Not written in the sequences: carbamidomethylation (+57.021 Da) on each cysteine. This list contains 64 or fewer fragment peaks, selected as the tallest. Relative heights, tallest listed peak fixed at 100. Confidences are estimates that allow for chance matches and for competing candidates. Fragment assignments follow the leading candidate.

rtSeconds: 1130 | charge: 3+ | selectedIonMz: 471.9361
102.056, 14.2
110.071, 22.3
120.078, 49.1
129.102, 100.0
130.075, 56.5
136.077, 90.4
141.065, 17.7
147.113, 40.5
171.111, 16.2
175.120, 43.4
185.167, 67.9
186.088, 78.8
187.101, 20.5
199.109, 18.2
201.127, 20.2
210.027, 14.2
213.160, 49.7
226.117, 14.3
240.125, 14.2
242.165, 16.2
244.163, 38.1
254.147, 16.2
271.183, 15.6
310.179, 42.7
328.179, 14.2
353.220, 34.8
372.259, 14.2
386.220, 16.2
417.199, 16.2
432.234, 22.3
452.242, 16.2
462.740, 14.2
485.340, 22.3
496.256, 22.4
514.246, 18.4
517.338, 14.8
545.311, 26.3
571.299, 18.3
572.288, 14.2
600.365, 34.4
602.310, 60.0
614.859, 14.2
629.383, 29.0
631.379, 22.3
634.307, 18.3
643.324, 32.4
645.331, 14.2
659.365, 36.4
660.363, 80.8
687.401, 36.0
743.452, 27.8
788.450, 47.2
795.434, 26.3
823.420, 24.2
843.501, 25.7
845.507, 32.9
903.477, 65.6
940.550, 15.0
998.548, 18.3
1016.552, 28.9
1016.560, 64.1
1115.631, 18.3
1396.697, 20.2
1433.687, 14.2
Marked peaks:
129.10 y1-H2O+
147.11 y1+
186.09 b2+
244.16 y2+
372.26 y3+
386.22 y7-NH3++
417.20 internal LDTS
452.24 y8++
485.34 y4+
600.37 y5+
614.86 y11++
687.40 y6+
788.45 y7+
903.48 y8+
998.55 y9-H2O+
1016.56 y9+
1115.63 y10+
Candidate peptides:
#1 ANIVLDTSDLKPK: 99%
Modifications: none
Formula: C62H108N16O21
Matched intensity: 33%
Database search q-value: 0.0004
Order taken from the database: A1-N2

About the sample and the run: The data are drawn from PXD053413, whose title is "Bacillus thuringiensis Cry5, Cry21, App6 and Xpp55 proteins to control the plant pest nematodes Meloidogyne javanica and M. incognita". In terms of species, the sample is from Bacillus thuringiensis. Protein digestion was performed with trypsin. Mass spectrometer: TripleTOF 6600.